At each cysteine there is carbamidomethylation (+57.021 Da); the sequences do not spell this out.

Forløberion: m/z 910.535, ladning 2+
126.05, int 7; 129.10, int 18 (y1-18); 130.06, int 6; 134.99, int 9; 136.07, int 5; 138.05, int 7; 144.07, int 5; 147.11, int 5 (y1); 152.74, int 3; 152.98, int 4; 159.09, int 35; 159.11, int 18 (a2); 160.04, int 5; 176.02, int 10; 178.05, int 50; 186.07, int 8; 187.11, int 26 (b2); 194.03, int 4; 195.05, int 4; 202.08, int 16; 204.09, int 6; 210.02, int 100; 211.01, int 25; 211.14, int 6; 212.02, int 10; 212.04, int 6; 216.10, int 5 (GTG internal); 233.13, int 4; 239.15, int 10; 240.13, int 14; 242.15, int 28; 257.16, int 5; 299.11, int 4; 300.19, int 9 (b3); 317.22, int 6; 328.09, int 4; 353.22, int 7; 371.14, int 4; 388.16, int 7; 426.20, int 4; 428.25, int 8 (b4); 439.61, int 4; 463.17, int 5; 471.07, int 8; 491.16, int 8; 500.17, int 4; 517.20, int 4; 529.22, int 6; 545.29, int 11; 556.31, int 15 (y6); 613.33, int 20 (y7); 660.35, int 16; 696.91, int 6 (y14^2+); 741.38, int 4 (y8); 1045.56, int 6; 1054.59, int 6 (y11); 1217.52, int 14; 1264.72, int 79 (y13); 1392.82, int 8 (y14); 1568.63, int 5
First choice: SVLQKPISLIQGPPGTGK
Match probability: 99%
Could also be: none found
Calculated monoisotopic mass: 1819.0567 Da; Explained intensity: 31%; Backbone bonds with an ion: 9 of 17; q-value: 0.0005; Protein: Regulator of nonsense transcripts 1 homolog (UPF1, Q9FJR0); Order not fixed by the main ion series: S1-V2, P6-I7, S8-I10, P13-G17

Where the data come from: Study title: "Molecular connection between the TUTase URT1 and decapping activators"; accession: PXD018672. The sample comes from Arabidopsis thaliana. Protein digestion was performed with trypsin.